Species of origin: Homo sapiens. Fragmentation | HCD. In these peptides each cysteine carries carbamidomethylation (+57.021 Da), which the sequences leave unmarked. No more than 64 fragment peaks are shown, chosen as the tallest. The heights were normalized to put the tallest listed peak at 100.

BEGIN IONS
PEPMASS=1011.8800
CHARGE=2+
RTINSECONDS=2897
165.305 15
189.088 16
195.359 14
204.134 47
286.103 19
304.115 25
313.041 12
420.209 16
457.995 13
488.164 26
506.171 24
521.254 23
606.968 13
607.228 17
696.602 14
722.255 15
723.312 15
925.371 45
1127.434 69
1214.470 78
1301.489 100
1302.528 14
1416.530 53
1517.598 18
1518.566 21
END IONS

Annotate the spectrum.
m/z 204.134: y2
m/z 420.209: y4
m/z 521.254: y5
m/z 723.312: y7
m/z 925.371: y9
m/z 1127.434: y11
m/z 1214.470: y12
m/z 1301.489: y13
m/z 1416.530: y14
m/z 1517.598: y15
m/z 189.088: b2
m/z 304.115: b3
m/z 506.171: b5
m/z 607.228: b6
m/z 722.255: b7
m/z 286.103: b3-H2O
m/z 488.164: b5-H2O

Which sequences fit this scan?
  TSDSDTDSSSDSDSDTSEGK	very strong

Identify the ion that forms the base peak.
It is y13 at m/z 1301.489: the last 13 residues (SSSDSDSDTSEGK), charge 1+.

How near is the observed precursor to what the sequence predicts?
The computed m/z is 1011.8725; the error is therefore +7.4 ppm.